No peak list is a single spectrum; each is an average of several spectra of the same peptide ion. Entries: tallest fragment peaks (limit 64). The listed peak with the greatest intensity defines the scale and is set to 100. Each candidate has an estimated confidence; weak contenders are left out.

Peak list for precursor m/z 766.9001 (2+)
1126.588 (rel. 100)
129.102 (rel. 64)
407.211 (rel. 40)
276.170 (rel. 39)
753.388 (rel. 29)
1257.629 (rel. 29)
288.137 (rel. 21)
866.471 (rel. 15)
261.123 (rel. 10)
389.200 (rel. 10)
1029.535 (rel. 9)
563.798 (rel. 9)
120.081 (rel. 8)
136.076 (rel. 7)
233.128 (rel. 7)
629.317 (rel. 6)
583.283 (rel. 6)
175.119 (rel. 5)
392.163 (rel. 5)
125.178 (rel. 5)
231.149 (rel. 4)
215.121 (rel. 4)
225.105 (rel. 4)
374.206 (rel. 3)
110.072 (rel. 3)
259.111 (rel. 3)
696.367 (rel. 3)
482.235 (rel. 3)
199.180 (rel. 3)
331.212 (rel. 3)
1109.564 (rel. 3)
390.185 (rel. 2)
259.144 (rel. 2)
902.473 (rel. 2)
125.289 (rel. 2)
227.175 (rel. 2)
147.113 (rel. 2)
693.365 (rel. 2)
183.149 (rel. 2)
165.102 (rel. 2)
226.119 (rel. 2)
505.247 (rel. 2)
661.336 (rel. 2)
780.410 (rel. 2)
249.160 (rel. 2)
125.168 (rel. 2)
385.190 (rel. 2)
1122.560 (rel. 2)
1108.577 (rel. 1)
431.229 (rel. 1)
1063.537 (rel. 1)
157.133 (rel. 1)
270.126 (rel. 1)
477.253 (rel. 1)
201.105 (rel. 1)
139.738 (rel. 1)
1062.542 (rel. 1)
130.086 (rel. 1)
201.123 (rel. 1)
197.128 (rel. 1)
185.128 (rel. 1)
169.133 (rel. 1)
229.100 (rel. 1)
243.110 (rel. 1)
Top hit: FKMPYIGLTGSYR (prob. 0.99)
Calculated monoisotopic mass: 1531.7857 Da | Backbone bonds with an ion: 11 of 12 | Protein's organism: Escherichia coli | Stretches of unproven order: S11-Y12
Peak identities:
immonium F: 120.081
immonium Y: 136.076
y1+: 175.119
internal MP-CO: 201.105
internal MP: 229.100
internal PY-CO: 233.128
b2-NH3+: 259.144
internal PY: 261.123
b2+: 276.170
internal PYI: 374.206
b3-H2O+: 389.200
b3-NH3+: 390.185
internal MPY: 392.163
b3+: 407.211
internal PYIG: 431.229
y4+: 482.235
internal MPYI: 505.247
y10++: 563.798
y5+: 583.283
y11++: 629.317
y12++: 693.365
y6+: 696.367
y7+: 753.388
b6+: 780.410
y8+: 866.471
y9+: 1029.535
b10+: 1108.577
y10-NH3+: 1109.564
y10+: 1126.588
y11+: 1257.629

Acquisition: Taxonomy: Escherichia coli. How were the ions fragmented? By HCD.